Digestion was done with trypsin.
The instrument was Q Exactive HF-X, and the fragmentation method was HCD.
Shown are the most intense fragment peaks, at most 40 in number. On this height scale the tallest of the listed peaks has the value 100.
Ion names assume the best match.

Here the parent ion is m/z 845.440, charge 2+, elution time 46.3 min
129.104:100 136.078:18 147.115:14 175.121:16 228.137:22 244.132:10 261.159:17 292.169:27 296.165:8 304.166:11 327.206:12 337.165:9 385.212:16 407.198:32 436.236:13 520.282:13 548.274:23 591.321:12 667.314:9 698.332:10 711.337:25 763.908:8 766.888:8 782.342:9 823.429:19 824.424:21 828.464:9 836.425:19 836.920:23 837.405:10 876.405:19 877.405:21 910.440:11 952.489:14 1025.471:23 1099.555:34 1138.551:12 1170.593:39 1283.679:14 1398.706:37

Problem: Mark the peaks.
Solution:
147.115 → y1 +K
261.159 → y2 +N
548.274 → y5 +GTE
711.337 → y6 +Y
824.424 → y7 +L
952.489 → y8 +Q
1099.555 → y9 +F
1170.593 → y10 +A
1283.679 → y11 +I
1398.706 → y12 +D
763.908 → y13²⁺ +K
292.169 → b2 +YK
407.198 → b3 +D
520.282 → b4 +I
591.321 → b5 +A
129.104 → y1-H2O
244.132 → y2-NH3
836.425 → prec-H2O²⁺
836.920 → prec-NH3²⁺
136.078 → imm(Y)

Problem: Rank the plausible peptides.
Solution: YKDIAFQLYGTENK (high, 99%)